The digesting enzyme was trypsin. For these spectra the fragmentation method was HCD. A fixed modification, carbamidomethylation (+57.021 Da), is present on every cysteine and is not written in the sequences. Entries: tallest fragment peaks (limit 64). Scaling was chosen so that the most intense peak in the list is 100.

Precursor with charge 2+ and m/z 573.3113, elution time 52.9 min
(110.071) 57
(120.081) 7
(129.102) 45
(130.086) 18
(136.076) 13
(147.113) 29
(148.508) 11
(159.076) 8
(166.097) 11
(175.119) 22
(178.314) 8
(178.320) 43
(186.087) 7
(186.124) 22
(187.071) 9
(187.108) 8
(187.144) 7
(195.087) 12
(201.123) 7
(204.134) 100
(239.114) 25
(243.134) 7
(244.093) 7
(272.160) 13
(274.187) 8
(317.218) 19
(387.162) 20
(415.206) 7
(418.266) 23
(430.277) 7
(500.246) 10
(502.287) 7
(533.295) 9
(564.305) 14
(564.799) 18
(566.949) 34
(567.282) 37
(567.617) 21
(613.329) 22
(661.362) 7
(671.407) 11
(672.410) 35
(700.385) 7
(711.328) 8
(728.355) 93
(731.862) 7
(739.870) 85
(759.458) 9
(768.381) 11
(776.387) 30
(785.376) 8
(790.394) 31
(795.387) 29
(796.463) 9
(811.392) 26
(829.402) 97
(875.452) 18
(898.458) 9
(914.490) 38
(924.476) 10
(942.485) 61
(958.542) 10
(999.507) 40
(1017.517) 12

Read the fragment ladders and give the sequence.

Neutral mass 1144.608 Da (precursor m/z 573.3113, 2+).

Series: y; read from: C-terminus; start: water plus a proton (19.018):
y1 147.113: +128.095 = K
y2 204.134: +57.021 = G
y3 317.218: +113.084 = L/I
y4 418.266: +101.048 = T
y5 533.295: +115.029 = D
y7 759.458: +226.163 = maybe L/I + L/I
End of the y ladder to MH+: 386.16 = a stretch of undetermined residues

b series from the N-terminal end, starting value H+ (1.007):
b ion 387.162: +386.155 = a stretch of undetermined residues
b ion 500.246: +113.084 = L/I
b ion 613.329: +113.083 = L/I
b ion 728.355: +115.026 = D
b ion 829.402: +101.047 = T
b ion 942.485: +113.083 = L/I
b ion 999.507: +57.022 = G
The gap from the last b ion to the whole peptide (MH+, less water) is 128.10, which corresponds to K

What the steps support is [gap 386.155]LLDTLGK; they leave the rest open. Mass does not tell L from I, so L stands for either.

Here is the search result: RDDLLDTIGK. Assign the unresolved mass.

386.155 = RDD (calculated 386.155)
Calculated mass 1144.609 Da; observed 1144.608 Da.

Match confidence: near certain
Peak assignments: 147.113 = y1 | 204.134 = y2 | 317.218 = y3 | 418.266 = y4 | 533.295 = y5 | 759.458 = y7 | 387.162 = b3 | 500.246 = b4 | 613.329 = b5 | 728.355 = b6 | 829.402 = b7 | 415.206 = b7 2+ | 942.485 = b8 | 999.507 = b9 | 129.102 = y1-H2O | 130.086 = y1-NH3 | 186.124 = y2-H2O | 187.108 = y2-NH3 | 711.328 = b6-NH3 | 811.392 = b7-H2O | 924.476 = b8-H2O | 914.490 = a8 | 564.305 = p-H2O 2+ | 564.799 = p-NH3 2+ | 272.160 = internal-TIG